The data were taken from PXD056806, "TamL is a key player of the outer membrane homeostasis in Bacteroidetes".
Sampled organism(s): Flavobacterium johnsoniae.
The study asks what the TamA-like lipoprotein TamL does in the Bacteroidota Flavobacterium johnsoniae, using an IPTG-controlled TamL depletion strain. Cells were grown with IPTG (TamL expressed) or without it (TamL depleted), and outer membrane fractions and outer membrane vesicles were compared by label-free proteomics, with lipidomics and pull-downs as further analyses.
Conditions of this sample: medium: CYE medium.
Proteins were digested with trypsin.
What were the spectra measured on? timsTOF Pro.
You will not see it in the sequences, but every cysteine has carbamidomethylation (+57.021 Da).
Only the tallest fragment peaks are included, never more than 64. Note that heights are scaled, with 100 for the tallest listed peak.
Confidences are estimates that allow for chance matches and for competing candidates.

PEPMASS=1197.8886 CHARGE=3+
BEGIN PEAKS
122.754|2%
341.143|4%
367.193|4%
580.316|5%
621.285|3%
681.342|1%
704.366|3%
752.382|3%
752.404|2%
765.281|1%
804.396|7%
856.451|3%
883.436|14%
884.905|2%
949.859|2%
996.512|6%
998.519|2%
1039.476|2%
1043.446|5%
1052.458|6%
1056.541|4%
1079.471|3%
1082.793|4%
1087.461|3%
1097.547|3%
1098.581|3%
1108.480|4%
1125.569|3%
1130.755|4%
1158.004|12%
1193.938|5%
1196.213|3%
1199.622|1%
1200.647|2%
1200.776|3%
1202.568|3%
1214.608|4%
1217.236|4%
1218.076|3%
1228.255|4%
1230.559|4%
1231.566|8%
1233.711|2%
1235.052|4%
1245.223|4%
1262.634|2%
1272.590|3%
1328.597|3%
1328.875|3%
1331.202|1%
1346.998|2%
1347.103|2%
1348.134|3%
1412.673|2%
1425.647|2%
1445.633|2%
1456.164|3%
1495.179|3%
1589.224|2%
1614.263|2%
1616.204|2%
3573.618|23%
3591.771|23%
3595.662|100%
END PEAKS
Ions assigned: {"367.193": "y3+ +GYK", "580.316": "y5+ +NV", "752.404": "y7+ +AT", "883.436": "y8+ +M", "996.512": "y9+ +I", "1097.547": "y10+ +T", "681.342": "y12++ +TY", "1272.590": "y24++", "804.396": "b8+", "1087.461": "b21++", "1456.164": "b28++", "1328.597": "y25-NH3++", "1043.446": "b20-NH3++", "1158.004": "b23-NH3++"}
First choice: ETGKSTVTDENGGYSFSNVEAGTYTIMATNVGYK
Match confidence: 0.90
PTMs: none; Formula: C154H235N39O58S; Monoisotopic mass: 3590.6359 Da; Matched intensity: 20%; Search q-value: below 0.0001; Protein: Outer membrane receptor proteins, mostly Fe transport (SAMN05444388_101690, A0A1M5H4G5); Organism: Flavobacterium johnsoniae; Precursor neutral mass: 3590.644 Da; Order taken from the database: E1-T8, D9-E10, N11-A21, T23-Y24, N30-V31, G32-K34